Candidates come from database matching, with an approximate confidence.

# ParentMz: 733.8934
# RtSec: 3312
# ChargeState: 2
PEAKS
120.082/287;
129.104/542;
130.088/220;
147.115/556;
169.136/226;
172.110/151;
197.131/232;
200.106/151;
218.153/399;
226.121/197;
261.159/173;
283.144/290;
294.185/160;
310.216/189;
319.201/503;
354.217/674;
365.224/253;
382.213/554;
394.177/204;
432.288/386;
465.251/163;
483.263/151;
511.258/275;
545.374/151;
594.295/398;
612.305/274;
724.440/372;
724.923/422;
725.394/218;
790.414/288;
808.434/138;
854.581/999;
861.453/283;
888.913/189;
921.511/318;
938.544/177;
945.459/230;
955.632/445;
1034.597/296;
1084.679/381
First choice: QASNQAEFLIAFK, 0.90
PTMs: none
Calculated mass: 1465.7565 Da
Intensity explained: 22%
Bond coverage: 5 of 12
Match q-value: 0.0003
Observed mass: 1465.772 Da
Residues whose order the peaks leave open: Q1-A2, S3-Q5, A6-I10
Assignments: 147.115 = y(1) | 129.104 = y(1)-H2O | 921.511 = y(8)-NH3 | 120.082 = immonium F | 365.224 = y(3) | 130.088 = y(1)-NH3 | 938.544 = y(8) | 294.185 = y(2) | 200.106 = b(2) | 172.110 = a(2)

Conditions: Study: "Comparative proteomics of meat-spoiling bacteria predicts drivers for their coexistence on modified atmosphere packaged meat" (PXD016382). Sample conditions: material: bacterial cells; medium: meat simulation medium; time: exponential growth phase. Enzyme used for proteolysis: trypsin. Fragment spectra were generated by HCD and measured on Q Exactive HF-X.